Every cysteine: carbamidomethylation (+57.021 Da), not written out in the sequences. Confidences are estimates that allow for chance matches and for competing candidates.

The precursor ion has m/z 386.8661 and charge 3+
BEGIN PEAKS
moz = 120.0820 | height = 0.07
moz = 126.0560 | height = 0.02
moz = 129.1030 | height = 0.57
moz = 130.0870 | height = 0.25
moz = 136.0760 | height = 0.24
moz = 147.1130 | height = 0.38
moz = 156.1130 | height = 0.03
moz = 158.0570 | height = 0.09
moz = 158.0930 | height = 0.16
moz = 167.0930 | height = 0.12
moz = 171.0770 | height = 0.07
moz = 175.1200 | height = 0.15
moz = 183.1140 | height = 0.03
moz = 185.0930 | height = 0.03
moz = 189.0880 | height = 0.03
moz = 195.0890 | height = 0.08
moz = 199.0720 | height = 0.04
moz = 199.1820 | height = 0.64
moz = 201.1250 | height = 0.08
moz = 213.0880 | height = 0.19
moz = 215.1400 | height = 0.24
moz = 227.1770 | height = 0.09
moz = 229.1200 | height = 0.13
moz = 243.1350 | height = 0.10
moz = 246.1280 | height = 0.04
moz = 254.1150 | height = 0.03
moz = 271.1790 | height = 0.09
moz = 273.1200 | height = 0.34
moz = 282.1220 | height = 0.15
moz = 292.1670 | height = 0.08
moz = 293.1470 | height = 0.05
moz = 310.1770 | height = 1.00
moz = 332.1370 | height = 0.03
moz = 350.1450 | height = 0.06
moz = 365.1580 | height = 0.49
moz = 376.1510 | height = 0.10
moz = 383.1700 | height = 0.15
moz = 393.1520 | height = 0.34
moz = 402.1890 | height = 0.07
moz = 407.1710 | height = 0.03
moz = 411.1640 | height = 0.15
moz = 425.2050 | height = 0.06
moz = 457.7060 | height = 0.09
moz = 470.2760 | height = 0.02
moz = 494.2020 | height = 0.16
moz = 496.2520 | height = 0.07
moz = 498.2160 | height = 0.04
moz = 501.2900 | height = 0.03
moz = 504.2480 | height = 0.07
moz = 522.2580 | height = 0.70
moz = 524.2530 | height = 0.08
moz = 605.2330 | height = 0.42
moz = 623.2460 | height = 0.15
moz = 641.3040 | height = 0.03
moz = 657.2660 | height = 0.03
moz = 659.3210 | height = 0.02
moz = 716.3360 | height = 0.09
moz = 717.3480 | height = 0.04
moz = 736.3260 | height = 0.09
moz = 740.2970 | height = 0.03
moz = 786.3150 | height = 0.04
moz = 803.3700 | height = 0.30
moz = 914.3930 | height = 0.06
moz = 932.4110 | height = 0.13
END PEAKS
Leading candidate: IIESGHPDYK
Reliability: 99%
Mods: none | Monoisotopic mass: 1157.5717 Da | Precursor error: +4.1 ppm | Matched intensity: 63% | Cleavages seen: 8 of 9 | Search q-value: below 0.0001 | Residues whose order the peaks leave open: none
Interpreted peaks: y1-18 129.10, y1-17 130.09, Y immonium 136.08, y1 147.11, internal GH-28 167.09, internal PD-28 185.09, internal GH 195.09, a2 199.18, internal PD 213.09, internal IE-28 215.14, b2 227.18, internal IE 243.14, internal SGH 282.12, y2-18 292.17, y2-17 293.15, y2 310.18, internal HPD 350.15, internal PDY 376.15, y7(2+) 402.19, internal GHPD 407.17, internal ESGH 411.16, y3 425.21, y8-18(2+) 457.71, y4-18 504.25, y4 522.26, y5-18 641.30, y5 659.32, y6 716.34, y7 803.37, y8-18 914.39, y8 932.41

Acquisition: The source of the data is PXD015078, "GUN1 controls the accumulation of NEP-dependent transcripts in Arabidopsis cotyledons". Sample species: Arabidopsis thaliana. Experimental condition: strain: Col-0; genotype: wild type; material: seedlings (cotyledons); treatment: none (no lincomycin); time: 6 days after sowing; extract: soluble protein fraction. The proteins were cleaved with trypsin. Which instrument? Q Exactive.